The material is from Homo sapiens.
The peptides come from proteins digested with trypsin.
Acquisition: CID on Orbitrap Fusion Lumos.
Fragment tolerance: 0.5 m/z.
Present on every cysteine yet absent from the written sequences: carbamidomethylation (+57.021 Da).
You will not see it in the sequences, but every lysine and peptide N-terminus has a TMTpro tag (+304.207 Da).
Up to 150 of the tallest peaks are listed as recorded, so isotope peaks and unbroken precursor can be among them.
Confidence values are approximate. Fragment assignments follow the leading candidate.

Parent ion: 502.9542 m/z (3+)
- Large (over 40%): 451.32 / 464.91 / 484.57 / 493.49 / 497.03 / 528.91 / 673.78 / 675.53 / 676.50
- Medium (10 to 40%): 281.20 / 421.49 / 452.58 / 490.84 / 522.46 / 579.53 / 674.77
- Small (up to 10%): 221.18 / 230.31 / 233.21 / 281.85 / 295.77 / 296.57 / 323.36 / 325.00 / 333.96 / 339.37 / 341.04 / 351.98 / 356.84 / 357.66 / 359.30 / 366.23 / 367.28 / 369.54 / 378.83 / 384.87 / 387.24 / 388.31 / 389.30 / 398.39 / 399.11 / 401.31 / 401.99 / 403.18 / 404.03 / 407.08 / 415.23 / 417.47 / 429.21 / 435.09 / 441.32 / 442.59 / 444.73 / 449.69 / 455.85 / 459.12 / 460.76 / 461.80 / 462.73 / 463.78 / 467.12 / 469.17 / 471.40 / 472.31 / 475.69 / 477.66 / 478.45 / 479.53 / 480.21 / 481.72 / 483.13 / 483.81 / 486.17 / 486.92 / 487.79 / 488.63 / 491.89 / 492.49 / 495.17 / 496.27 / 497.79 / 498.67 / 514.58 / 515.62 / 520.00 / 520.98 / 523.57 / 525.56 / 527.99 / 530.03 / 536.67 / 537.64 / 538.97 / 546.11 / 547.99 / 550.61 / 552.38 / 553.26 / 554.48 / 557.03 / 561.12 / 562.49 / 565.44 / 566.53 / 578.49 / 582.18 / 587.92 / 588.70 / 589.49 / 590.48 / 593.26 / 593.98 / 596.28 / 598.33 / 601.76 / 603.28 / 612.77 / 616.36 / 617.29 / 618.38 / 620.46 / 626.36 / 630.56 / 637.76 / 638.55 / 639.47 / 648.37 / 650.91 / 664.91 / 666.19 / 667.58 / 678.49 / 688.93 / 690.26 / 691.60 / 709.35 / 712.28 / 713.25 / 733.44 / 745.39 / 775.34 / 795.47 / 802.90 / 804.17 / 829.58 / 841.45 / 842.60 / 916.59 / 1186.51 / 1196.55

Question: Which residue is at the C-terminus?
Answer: It is lysine (K).

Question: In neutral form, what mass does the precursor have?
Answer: Taking the proton mass 1.00728 off the m/z and then multiplying by 3 gives 1505.841 Da.

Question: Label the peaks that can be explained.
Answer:
333.96: y4++
398.39: y5++
421.49: b4++
451.32: y1
452.58: b1
464.91: b5++
484.57: b6-H2O++
493.49: b6++
497.03: prec-H2O+++
522.46: y2
523.57: y2 isotope
565.44: b2
566.53: b2 isotope
579.53: y3
841.45: b4
842.60: b4 isotope

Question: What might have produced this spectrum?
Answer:
* FIM[+15.9949]ESGAK - 99%

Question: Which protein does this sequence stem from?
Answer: Small ribosomal subunit protein uS3 (RPS3, P23396), residues 125 to 132.

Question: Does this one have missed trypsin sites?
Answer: Missed sites: 0.

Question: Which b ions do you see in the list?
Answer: b1, b2, b4, b5 and b6.